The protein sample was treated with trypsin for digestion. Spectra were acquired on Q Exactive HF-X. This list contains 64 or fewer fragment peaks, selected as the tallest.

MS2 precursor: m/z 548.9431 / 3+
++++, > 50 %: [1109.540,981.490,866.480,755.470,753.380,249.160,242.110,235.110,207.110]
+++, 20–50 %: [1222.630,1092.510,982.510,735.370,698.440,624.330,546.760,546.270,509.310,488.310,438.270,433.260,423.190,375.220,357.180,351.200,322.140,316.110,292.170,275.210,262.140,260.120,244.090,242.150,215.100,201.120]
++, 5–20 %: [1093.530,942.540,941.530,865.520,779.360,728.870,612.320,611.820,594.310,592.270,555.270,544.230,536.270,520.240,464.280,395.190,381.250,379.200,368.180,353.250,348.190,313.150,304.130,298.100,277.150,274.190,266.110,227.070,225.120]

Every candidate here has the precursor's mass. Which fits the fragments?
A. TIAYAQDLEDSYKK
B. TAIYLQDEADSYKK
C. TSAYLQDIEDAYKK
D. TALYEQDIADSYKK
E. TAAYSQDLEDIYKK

C. How many b and y ions does each candidate match? 2 for A, 2 for B, 15 for C, 2 for D and 2 for E.

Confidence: 99%
Assignments: int(AY) 235.11 | b3-H2O 242.11 | int(LQ) 242.15 | b3 260.12 | y2 275.21 | int(SAY-H2O) 304.13 | int(SAY) 322.14 | int(AYL) 348.19 | int(LQD) 357.18 | y6-H2O(2+) 368.18 | a4 395.19 | b4 423.19 | y3 438.27 | y4 509.31 | int(YLQD) 520.24 | b5 536.27 | y9-H2O(2+) 546.27 | y9-NH3(2+) 546.76 | y9(2+) 555.27 | y10(2+) 611.82 | y10(2+) isotope 612.32 | y5 624.33 | y12(2+) 728.87 | y6-H2O 735.37 | y6 753.38 | b7 779.36 | y8 981.49 | y9-NH3 1092.51 | y9 1109.54 | y10 1222.63